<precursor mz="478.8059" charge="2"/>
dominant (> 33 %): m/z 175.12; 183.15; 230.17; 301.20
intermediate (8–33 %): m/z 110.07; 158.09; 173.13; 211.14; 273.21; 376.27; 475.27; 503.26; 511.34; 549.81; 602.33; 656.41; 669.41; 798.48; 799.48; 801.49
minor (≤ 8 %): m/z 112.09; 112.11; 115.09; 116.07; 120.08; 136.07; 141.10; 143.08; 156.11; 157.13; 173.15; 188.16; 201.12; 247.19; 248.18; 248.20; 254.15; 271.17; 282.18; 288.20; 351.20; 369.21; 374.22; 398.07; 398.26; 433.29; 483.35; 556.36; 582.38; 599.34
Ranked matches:
  [TMT6plex]-APIASIR	confident
Modifications: a TMT 6/10/11-plex tag on the N-terminus
Error: -4.7 ppm
Intensity explained: 52%
Bonds covered: 6 of 6
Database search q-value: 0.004
Protein: Protein AF1q (Mllt11, Q5M971)
Neutral mass: 955.597 Da
Fragment matches: imm R-NH3 = 112.09; y1-NH3 = 158.09; y1 = 175.12; intact tag = 230.17; y2-NH3 = 271.17; a1 = 273.21; PIA internal = 282.18; y2 = 288.20; b1 = 301.20; PIAS internal = 369.21; b2 = 398.26; a3 = 483.35; b3 = 511.34; b4 = 582.38; y6 = 656.41; b5 = 669.41

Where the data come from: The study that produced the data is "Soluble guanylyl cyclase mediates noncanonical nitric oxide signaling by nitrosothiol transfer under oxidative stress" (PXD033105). Species listed for the study: Mus musculus and Rattus norvegicus. The study asks how soluble guanylyl cyclase (GC1) alpha subunit transfers nitrosothiols to other proteins (transnitrosation) under oxidative stress, including to oxidized thioredoxin 1 and RhoA. Cysteine S-nitrosation targets were identified by TMT-labelled quantitative proteomics with biotin-switch enrichment of modified peptides. Enzyme used for proteolysis: trypsin. MS used: Q Exactive HF.